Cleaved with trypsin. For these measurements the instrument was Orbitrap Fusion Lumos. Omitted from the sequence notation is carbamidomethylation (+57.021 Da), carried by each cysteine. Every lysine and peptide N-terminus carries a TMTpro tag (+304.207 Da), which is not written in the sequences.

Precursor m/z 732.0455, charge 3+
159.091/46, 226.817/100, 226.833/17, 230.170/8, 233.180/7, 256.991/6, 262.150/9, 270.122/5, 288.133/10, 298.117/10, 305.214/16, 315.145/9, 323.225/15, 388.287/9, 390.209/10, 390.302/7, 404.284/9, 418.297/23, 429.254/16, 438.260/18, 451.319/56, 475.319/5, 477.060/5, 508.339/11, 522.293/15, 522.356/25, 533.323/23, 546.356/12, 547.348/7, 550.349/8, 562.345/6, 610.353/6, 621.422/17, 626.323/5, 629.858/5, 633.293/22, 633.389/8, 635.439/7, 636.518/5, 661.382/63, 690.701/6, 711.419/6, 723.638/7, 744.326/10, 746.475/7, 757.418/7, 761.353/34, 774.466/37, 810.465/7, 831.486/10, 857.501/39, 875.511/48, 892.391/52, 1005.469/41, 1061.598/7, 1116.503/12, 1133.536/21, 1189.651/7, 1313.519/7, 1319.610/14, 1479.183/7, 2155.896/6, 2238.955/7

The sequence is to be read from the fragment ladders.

For precursor m/z 732.0455 and charge 3+: neutral mass 2193.115 Da.

y ladder, read from the C-terminal end, beginning with water plus a proton (19.018):
y2 262.150: +243.132 = a gap that could be R + S
y3 390.209: +128.059 = Q
y5 633.293: +243.084 = a gap that could be D + Q, or E + N, or G + W
y6 761.353: +128.060 = Q
y7 892.391: +131.038 = M
y8 1005.469: +113.078 = L/I
y9 1133.536: +128.067 = Q
y10 1319.610: +186.074 = W
Delta (MH+ - last y): 874.51 = a stretch that the mass alone does not identify

b-ion ladder, read starting at the N-terminus, from a single proton (1.007):
b1 418.297: +417.290 = L/I with the terminal +304.21
b2 533.323: +115.026 = D
b3 661.382: +128.059 = Q
b4 774.466: +113.084 = L/I
b5 875.511: +101.045 = T
b6 1061.598: +186.087 = W
b7 1189.651: +128.053 = Q

That gives LDQLTWQLMQ[243.084 Da]Q[243.132 Da]; these steps do not settle the rest. Leu and Ile weigh the same, so both are written L.

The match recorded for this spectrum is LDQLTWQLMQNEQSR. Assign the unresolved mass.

Gap 243.084 -> NE (243.086)
Gap 243.132 -> SR (243.133)
Calculated mass 2193.117 Da; observed 2193.115 Da.

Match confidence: 0.99
Peak assignments: 159.09 [imm. W] | 262.15 [y2] | 270.12 [internal TW-H2O] | 288.13 [internal TW] | 305.21 [whole tag] | 315.15 [internal WQ] | 390.21 [y3] | 390.30 [a1] | 418.30 [b1] | 533.32 [b2] | 633.29 [y5] | 633.39 [a3] | 661.38 [b3] | 744.33 [y6-NH3] | 746.48 [a4] | 761.35 [y6] | 774.47 [b4] | 857.50 [b5-H2O] | 875.51 [b5] | 892.39 [y7] | 1005.47 [y8] | 1061.60 [b6] | 1116.50 [y9-NH3] | 1133.54 [y9] | 1189.65 [b7] | 1319.61 [y10]